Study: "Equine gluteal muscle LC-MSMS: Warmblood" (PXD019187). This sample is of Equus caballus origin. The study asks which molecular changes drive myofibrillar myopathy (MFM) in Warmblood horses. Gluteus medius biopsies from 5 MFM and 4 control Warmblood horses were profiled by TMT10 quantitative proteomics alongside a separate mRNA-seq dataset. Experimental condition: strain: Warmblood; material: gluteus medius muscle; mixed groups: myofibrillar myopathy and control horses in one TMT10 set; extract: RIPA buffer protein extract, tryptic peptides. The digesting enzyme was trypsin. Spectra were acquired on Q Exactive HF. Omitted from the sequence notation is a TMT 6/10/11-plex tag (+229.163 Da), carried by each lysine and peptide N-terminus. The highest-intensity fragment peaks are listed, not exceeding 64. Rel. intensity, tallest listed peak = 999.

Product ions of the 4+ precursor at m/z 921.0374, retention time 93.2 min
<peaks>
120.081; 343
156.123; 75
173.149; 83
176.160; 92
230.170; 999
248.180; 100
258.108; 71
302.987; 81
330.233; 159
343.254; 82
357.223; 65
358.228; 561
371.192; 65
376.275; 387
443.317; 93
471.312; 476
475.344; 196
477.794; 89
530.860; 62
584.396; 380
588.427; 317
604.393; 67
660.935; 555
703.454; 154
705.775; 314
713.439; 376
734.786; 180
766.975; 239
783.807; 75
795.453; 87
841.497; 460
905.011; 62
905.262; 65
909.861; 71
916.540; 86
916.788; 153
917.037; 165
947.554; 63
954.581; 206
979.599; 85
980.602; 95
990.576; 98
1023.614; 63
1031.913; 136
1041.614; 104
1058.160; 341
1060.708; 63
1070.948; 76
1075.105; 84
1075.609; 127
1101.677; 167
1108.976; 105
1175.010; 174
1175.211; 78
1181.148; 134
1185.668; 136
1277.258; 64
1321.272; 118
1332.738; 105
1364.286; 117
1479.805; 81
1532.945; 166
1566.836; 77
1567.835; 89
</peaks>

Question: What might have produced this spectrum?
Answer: QIIEQLSSGFFSPKQPDLFKDIVK
Estimated confidence: 99%

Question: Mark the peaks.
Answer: 230.17 [tag ion], 358.23 [b1], 660.94 [y7^2], 471.31 [b2], 841.50 [b5], 376.28 [y1], 584.40 [b3], 713.44 [b4], 120.08 [imm(F)], 1058.16 [y12^2], 588.43 [y3], 705.78 [y12^3], 766.98 [y9^2], 954.58 [b6], 475.34 [y2], 734.79 [y13^3], 1101.68 [y13^2], 1532.95 [y9], 917.04 [precursor-17^4 M+1], 330.23 [a1], 703.45 [y4], 916.79 [precursor-17^4], 1185.67 [b9], 1031.91 [b21^3], 1181.15 [b17^2], 1075.61 [b15^2 M+1], 1364.29 [y18^2], 1332.74 [b10], 1041.61 [b7], 443.32 [a2], 1567.84 [b12 M+1], 795.45 [int(PKQPD)], 916.54 [precursor-18^4], 1075.11 [b15^2], 1479.81 [b11], 1175.21 [y14^2], 1566.84 [b12], 1070.95 [y22^3], 783.81 [y14^3], 909.86 [y18^3], 258.11 [int(EQ)], 604.39 [y6^2], 371.19 [int(IEQ)], 1277.26 [y16^2], 947.55 [y19^3], 1060.71 [y5], 530.86 [y5^2]

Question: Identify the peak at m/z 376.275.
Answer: The signal at m/z 376.275 corresponds to y1, namely the last residue (K), charge 1+.

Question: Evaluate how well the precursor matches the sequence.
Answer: Error -4.3 ppm vs. calculated m/z 921.0414.

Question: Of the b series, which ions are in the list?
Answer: b1, b2, b3, b4, b5, b6, b7, b9, b10, b11, b12, b15, b17 and b21.